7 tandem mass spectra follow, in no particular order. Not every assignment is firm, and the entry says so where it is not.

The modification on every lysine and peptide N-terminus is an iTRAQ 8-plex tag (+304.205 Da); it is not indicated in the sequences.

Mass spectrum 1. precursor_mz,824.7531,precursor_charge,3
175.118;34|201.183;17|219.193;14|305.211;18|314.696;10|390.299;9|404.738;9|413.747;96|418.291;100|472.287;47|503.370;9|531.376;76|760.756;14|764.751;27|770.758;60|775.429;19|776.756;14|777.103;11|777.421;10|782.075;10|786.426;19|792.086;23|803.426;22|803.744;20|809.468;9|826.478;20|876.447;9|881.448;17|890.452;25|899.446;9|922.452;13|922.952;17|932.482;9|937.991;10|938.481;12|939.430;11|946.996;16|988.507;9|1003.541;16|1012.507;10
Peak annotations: y1 at 175.118, whole tag at 305.211, y5^2+ at 314.696, a1 at 390.299, y7-H2O^2+ at 404.738, y7^2+ at 413.747, b1 at 418.291, y4 at 472.287, b2 at 531.376, prec-H3PO4^3+ at 792.086, y7-NH3 at 809.468, y7 at 826.478, y17-H3PO4^2+ at 922.452, y17-H3PO4^2+ M+1 at 922.952
Top hit: ILPM[Oxidation]EQATSSST[Phospho]PTRPLSR
Confidence: 55%
Next best: ILPM[Oxidation]EQATSSS[Phospho]TPTRPLSR [5%]; ILPM[Oxidation]EQATS[Phospho]SSTPTRPLSR [5%]; ILPM[Oxidation]EQATSS[Phospho]STPTRPLSR [5%]

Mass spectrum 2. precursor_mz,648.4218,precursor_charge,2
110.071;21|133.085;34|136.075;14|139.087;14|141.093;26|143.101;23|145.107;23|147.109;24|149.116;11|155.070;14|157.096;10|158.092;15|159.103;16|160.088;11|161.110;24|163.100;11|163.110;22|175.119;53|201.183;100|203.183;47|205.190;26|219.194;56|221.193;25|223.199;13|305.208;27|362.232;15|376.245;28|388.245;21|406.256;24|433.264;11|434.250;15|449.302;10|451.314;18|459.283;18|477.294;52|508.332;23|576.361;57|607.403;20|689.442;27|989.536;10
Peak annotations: whole tag at 305.208, b1 at 406.256, a2 at 449.302, y1 at 451.314, b2-H2O at 459.283, b2 at 477.294, y2 at 508.332, b3 at 576.361, y3 at 607.403, b4 at 689.442
Top hit: TAVIVGK
Confidence: 90%
Next best: none
Cleavages seen: 6 of 6

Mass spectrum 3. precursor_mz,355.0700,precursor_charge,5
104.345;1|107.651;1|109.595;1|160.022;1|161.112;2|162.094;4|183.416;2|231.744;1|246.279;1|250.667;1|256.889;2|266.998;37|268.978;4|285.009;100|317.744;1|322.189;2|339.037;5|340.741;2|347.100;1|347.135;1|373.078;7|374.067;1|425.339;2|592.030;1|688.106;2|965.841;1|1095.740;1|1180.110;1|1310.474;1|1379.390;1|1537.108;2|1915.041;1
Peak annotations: -
Top hit: unknown

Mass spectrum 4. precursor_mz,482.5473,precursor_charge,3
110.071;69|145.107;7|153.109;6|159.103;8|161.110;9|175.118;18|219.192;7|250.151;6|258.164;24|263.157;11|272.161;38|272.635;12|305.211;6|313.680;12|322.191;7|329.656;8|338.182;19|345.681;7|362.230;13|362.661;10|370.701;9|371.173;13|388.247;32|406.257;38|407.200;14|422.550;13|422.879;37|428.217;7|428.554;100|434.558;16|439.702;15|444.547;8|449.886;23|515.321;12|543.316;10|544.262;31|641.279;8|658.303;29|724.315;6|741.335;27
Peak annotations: H immonium at 110.071, y1 at 175.118, b2-H2O^2+ at 263.157, b2^2+ at 272.161, y4-H3PO4^2+ at 272.635, whole tag at 305.211, y5-H3PO4^2+ at 329.656, y2 at 338.182, b3^2+ at 345.681, b1 at 406.257, y3-H3PO4 at 407.200, prec-H3PO4^3+ at 449.886, a2 at 515.321, b2 at 543.316, y4-H3PO4 at 544.262, y5-H3PO4 at 658.303
Top hit: THM[Oxidation]NHS[Phospho]YR
Confidence: 95%
Next best: none
Cleavages seen: 5 of 7

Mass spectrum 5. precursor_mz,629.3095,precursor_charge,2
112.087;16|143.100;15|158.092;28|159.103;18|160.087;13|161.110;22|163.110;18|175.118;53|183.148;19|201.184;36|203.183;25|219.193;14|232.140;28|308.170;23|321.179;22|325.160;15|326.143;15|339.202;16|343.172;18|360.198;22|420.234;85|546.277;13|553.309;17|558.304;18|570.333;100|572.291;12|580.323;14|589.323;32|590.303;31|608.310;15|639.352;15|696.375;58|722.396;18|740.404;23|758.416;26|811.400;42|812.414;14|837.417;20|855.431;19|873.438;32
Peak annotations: R-NH3 immonium at 112.087, y1-NH3 at 158.092, y1 at 175.118, y2 at 232.140, PIQ internal at 339.202, y3-NH3 at 343.172, y3 at 360.198, b1 at 420.234, y5-NH3 at 553.309, y5 at 570.333, prec-H3PO4^2+ at 580.323, b3-H3PO4 at 590.303, y6-H3PO4 at 639.352, y7-H3PO4 at 740.404
Top hit: DTS[Phospho]PIQGR
Confidence: 85%
Next best: none
Cleavages seen: 5 of 7

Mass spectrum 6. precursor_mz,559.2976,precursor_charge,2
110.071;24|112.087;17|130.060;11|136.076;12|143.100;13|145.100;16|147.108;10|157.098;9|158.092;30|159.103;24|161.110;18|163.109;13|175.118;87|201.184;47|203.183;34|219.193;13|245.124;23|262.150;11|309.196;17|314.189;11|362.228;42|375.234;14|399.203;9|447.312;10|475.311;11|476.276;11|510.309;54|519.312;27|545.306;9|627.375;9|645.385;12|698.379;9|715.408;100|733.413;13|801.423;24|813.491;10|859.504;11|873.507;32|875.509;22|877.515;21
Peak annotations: R-NH3 immonium at 112.087, y1-NH3 at 158.092, y1 at 175.118, y2-NH3 at 245.124, y2 at 262.150, b1 at 362.228, y3 at 375.234, a2 at 447.312, b2 at 475.311, y4 at 476.276, prec-H3PO4^2+ at 510.309, y5-H3PO4 at 545.306, b4-H3PO4 at 645.385
Top hit: GIS[Phospho]TLSR
Confidence: 85%
Next best: GIST[Phospho]LSR [5%]
Cleavages seen: 6 of 6

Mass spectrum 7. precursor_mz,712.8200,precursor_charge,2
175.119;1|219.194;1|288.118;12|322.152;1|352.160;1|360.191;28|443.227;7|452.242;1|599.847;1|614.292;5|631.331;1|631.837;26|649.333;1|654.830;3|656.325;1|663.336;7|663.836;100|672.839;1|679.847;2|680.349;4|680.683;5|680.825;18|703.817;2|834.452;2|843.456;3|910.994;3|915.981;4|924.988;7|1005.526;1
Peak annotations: -
Top hit: unknown

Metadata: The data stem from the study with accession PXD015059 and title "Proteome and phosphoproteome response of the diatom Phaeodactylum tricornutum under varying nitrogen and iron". Sample species: Phaeodactylum tricornutum. The diatom Phaeodactylum tricornutum was grown under varying iron levels over a diel cycle, or under short-term nitrogen changes with different nitrogen sources. The proteome and phosphoproteome were profiled with iTRAQ labelling to find phosphorylation changes tied to nutrient status. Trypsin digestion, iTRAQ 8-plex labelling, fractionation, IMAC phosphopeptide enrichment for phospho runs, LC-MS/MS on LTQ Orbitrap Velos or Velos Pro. The proteins underwent trypsin digestion. What were the spectra measured on? LTQ Orbitrap Velos.